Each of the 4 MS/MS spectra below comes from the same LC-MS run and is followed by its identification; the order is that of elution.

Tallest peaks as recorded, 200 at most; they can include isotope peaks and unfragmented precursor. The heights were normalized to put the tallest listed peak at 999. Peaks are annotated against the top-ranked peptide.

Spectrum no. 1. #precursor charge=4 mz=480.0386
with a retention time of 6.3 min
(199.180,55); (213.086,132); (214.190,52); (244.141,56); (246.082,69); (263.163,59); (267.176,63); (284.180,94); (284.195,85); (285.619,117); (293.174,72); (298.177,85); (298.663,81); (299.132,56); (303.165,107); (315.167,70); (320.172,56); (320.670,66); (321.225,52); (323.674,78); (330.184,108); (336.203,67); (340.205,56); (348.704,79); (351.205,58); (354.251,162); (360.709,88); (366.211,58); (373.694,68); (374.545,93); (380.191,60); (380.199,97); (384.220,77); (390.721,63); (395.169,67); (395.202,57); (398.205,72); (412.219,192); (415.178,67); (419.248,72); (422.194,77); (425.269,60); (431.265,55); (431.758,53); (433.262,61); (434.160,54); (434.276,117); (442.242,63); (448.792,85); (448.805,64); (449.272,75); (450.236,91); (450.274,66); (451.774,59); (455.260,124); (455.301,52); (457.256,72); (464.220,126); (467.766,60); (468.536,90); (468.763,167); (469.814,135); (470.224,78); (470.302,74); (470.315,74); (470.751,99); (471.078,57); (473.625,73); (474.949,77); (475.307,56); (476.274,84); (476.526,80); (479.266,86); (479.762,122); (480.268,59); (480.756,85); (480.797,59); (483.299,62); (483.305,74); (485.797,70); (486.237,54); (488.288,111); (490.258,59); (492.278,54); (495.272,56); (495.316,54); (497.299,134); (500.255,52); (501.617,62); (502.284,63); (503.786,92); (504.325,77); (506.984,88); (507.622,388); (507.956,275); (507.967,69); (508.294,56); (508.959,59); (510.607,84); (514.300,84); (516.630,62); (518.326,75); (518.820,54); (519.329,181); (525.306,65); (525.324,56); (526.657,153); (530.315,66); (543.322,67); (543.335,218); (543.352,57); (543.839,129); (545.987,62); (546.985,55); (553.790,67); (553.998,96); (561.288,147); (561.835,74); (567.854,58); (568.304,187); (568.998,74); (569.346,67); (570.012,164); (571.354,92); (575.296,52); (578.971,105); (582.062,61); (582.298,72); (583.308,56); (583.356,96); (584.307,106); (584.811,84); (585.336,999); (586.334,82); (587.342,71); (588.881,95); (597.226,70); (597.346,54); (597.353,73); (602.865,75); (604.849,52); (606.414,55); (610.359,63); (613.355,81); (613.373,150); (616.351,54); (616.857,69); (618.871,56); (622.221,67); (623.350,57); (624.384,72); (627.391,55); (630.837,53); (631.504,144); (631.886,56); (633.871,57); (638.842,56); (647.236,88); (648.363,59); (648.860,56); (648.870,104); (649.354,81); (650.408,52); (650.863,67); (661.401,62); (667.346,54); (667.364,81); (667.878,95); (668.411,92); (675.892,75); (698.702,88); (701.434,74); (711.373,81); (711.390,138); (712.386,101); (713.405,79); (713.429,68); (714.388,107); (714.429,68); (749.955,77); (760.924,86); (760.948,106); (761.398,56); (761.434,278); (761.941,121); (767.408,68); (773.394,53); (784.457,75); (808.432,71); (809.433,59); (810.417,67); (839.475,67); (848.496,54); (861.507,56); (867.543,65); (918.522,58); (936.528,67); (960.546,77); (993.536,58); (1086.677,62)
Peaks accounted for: [(425.269, "y4"), (668.411, "y12^2"), (749.955, "y13^2"), (320.172, "b2"), (419.248, "b3"), (582.298, "b4"), (767.408, "b6"), (384.220, "b6^2"), (561.835, "b9^2"), (616.857, "b10-H2O^2")]
Top hit: YRVYGKKNIKLEPVPL - high
Formula: C91H149N23O22
Precursor error: +0.3 ppm
Intensity explained: 4%
Organism: Mus musculus

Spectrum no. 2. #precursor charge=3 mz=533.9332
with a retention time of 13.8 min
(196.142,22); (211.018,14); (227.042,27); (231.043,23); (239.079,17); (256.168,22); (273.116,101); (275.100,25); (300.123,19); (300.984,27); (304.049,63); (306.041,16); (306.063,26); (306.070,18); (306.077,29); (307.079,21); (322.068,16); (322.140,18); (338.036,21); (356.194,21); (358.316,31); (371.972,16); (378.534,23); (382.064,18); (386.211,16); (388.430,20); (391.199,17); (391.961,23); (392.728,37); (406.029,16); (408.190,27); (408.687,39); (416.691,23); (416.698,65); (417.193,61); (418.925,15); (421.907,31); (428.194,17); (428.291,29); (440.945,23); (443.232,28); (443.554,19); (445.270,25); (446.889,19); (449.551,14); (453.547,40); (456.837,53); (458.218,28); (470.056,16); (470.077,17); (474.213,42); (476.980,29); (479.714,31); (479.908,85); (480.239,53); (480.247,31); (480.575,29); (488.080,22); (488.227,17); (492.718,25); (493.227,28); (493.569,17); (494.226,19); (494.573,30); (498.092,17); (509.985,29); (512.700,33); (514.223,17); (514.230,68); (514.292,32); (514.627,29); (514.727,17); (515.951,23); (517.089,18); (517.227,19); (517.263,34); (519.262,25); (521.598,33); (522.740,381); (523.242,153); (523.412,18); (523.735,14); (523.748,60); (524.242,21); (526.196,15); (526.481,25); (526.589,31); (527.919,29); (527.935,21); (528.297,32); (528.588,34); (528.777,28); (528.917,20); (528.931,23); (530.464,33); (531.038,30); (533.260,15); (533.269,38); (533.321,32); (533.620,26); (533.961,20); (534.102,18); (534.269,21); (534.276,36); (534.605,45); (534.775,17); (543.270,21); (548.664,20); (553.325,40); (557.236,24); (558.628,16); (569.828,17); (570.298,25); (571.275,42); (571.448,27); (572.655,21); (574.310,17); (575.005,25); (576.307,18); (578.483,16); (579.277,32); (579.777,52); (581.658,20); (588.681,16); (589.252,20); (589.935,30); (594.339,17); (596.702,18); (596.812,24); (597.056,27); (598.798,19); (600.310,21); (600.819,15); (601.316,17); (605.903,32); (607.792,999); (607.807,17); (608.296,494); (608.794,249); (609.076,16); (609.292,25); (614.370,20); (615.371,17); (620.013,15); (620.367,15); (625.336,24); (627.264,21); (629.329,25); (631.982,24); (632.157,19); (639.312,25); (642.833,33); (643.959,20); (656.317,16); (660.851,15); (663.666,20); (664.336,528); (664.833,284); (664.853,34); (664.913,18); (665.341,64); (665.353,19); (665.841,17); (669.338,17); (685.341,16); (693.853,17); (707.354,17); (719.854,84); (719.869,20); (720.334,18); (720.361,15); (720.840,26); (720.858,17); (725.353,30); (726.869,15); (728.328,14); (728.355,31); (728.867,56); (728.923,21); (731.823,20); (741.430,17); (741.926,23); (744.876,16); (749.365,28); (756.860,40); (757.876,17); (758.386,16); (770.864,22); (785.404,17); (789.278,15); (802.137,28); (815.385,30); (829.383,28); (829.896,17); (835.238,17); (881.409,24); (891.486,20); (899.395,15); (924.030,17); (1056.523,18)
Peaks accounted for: [(574.310, "y4"), (416.698, "y6^2"), (474.213, "y7^2"), (522.740, "y8^2"), (579.277, "y9^2"), (607.792, "y10^2"), (664.336, "y11^2"), (728.355, "y12^2"), (756.860, "y13^2"), (273.116, "b3"), (386.211, "b4"), (443.232, "b5"), (726.869, "b13^2"), (685.341, "y5-H2O"), (408.190, "y6-NH3^2"), (514.230, "y8-NH3^2"), (719.854, "y12-NH3^2"), (527.919, "precursor-H2O^3"), (356.194, "int(GQLG)"), (514.727, "y8-NH3^2 iso1"), (523.242, "y8^2 iso1"), (523.748, "y8^2 iso2"), (608.296, "y10^2 iso1"), (608.794, "y10^2 iso2"), (609.292, "y10^2 iso3"), (664.833, "y11^2 iso1"), (665.341, "y11^2 iso2"), (665.841, "y11^2 iso3"), (720.361, "y12-NH3^2 iso1"), (720.858, "y12-NH3^2 iso2")]
Top hit: SGQLGLPDEENRRE - very high
Formula: C64H106N22O26
Precursor error: +8.1 ppm
Intensity explained: 49%
Organism: Mus musculus

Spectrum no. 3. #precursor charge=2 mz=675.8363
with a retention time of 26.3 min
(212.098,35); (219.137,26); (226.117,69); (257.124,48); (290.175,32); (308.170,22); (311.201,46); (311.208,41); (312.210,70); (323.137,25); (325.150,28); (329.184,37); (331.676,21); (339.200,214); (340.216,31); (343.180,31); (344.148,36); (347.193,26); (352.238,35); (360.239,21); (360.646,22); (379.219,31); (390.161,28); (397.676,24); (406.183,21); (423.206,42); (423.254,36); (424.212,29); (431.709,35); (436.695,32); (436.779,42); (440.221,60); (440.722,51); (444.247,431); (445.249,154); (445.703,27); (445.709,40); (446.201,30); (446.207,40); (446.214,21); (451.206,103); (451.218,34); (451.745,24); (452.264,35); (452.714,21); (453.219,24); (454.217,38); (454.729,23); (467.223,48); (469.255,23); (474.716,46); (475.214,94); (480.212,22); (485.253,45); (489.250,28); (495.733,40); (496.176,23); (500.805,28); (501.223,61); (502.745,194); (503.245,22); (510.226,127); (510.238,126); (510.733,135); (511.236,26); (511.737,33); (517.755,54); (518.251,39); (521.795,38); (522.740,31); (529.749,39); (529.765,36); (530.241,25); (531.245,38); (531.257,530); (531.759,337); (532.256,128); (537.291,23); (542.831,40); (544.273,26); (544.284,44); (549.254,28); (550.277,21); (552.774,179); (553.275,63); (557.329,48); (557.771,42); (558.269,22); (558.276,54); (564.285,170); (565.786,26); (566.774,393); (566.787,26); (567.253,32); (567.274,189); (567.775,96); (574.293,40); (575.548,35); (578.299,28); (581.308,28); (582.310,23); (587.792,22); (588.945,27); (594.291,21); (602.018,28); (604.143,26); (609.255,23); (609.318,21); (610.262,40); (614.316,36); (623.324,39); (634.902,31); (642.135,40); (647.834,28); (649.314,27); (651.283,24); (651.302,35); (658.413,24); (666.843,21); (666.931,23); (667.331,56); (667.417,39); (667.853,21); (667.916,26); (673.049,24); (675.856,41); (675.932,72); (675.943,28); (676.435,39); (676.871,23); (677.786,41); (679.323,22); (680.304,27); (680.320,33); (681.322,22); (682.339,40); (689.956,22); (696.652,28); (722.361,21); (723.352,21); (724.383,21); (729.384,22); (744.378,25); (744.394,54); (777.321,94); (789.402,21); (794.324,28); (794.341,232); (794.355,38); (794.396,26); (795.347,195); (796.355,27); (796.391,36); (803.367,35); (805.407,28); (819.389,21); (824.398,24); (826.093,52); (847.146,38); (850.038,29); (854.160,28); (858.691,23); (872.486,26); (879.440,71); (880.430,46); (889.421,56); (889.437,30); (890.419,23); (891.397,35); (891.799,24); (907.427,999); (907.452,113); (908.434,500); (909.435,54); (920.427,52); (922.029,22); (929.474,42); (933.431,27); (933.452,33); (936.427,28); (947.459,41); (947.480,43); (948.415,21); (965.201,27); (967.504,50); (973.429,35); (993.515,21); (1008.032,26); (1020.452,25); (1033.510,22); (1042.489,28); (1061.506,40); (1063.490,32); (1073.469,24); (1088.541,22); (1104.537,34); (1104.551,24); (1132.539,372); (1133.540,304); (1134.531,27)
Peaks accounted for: [(219.137, "y2"), (290.175, "y3"), (347.193, "y4"), (444.247, "y5"), (557.329, "y6"), (257.124, "b3"), (451.206, "b5"), (564.285, "b6"), (679.323, "b7"), (794.341, "b8"), (397.676, "b8^2"), (907.427, "b9"), (454.217, "b9^2"), (502.745, "b10^2"), (1061.506, "b11"), (531.257, "b11^2"), (1132.539, "b12"), (566.774, "b12^2"), (623.324, "b13^2"), (329.184, "y4-H2O"), (574.293, "y12-H2O^2"), (777.321, "b8-NH3"), (889.421, "b9-H2O"), (445.709, "b9-NH3^2"), (522.740, "b11-NH3^2"), (557.771, "b12-H2O^2"), (614.316, "b13-H2O^2"), (1033.510, "a11"), (1104.551, "a12"), (667.331, "precursor-NH3^2"), (226.117, "int(PGA)"), (308.170, "int(GHL)"), (339.200, "int(LPGA)"), (344.148, "int(LDD)"), (445.249, "y5 iso1"), (446.207, "b9-NH3^2 iso1"), (446.214, "b9-NH3^2 iso1"), (503.245, "b10^2 iso1"), (531.759, "b11^2 iso1"), (532.256, "b11^2 iso2"), (558.269, "b12-H2O^2 iso1"), (558.276, "b12-H2O^2 iso1"), (567.274, "b12^2 iso1"), (567.775, "b12^2 iso2"), (795.347, "b8 iso1"), (796.355, "b8 iso2"), (890.419, "b9-H2O iso1"), (908.434, "b9 iso1"), (909.435, "b9 iso2"), (1133.540, "b12 iso1")]
Top hit: NAAGHLDDLPGALS - very high
Formula: C57H91N17O21
Precursor error: +0.4 ppm
Intensity explained: 56%

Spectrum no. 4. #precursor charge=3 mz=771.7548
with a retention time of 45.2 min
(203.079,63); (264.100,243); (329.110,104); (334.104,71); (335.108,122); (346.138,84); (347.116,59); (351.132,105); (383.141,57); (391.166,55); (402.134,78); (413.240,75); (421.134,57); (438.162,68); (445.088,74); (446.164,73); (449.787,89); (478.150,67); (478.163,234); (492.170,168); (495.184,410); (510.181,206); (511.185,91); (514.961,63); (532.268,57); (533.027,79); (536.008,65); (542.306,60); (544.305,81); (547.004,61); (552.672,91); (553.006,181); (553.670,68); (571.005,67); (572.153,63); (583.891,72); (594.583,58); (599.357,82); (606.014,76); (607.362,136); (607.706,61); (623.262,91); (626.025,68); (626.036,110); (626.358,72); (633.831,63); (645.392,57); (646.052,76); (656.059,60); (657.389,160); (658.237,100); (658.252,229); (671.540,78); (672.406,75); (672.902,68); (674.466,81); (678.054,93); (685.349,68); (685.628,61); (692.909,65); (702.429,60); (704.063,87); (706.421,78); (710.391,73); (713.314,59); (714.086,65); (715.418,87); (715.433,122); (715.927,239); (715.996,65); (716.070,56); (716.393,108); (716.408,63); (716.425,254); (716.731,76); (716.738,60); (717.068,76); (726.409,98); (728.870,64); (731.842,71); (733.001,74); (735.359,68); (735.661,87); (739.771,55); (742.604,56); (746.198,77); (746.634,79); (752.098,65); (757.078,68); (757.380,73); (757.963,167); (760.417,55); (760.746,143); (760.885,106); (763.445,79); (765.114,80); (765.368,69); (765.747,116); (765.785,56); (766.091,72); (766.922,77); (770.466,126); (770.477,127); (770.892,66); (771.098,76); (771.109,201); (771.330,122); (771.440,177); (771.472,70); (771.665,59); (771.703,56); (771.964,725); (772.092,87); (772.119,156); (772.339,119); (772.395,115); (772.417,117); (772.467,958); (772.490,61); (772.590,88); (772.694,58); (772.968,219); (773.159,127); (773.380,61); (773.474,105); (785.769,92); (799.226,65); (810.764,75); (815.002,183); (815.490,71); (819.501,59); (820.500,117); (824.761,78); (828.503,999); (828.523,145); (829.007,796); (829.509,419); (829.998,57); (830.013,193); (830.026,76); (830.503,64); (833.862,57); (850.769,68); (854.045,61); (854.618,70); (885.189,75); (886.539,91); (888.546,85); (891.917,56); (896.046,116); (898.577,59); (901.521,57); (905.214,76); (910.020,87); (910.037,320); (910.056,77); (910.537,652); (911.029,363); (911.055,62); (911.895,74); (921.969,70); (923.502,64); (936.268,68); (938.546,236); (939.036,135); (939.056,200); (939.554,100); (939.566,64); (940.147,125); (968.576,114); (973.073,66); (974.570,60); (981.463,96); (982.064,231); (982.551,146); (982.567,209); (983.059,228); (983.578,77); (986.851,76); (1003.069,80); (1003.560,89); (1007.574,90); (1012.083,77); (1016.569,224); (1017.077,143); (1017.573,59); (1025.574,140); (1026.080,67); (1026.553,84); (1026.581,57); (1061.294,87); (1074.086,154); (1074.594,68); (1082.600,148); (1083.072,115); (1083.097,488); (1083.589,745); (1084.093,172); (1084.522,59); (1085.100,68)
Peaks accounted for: [(264.100, "y2"), (351.132, "y3"), (438.162, "y4"), (495.184, "y5"), (658.252, "y6"), (544.305, "b6"), (657.389, "b7"), (898.577, "b9"), (449.787, "b9^2"), (715.418, "b14^2"), (828.503, "b16^2"), (910.037, "b17^2"), (938.546, "b18^2"), (982.064, "b19^2"), (1025.574, "b20^2"), (1082.600, "b21^2"), (334.104, "y3-NH3"), (421.134, "y4-NH3"), (478.163, "y5-NH3"), (706.421, "b14-H2O^2"), (763.445, "b15-NH3^2"), (819.501, "b16-H2O^2"), (901.521, "b17-NH3^2"), (1016.569, "b20-H2O^2"), (1074.086, "b21-NH3^2"), (765.747, "precursor-H2O^3"), (829.007, "b16^2 iso1"), (829.509, "b16^2 iso2"), (830.013, "b16^2 iso3"), (910.537, "b17^2 iso1"), (939.056, "b18^2 iso1"), (939.554, "b18^2 iso2"), (982.567, "b19^2 iso1"), (1017.077, "b20-H2O^2 iso1"), (1017.573, "b20-H2O^2 iso2"), (1026.080, "b20^2 iso1"), (1026.581, "b20^2 iso2"), (1074.594, "b21-NH3^2 iso1")]
Top hit: TGKGLSLLKPLGTYILYGSSNM - high
Formula: C105H173N25O31S
Precursor error: -1.1 ppm
Intensity explained: 31%

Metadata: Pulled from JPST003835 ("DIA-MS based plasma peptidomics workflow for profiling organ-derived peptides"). The sample was prepared from Mus musculus. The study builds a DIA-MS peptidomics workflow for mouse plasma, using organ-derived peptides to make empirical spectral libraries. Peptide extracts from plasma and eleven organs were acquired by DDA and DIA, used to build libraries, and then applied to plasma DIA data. Recorded for this sample: material: cerebellum; extract: endogenous peptide extract. There was no protease digestion in this experiment. Measured on timsTOF HT.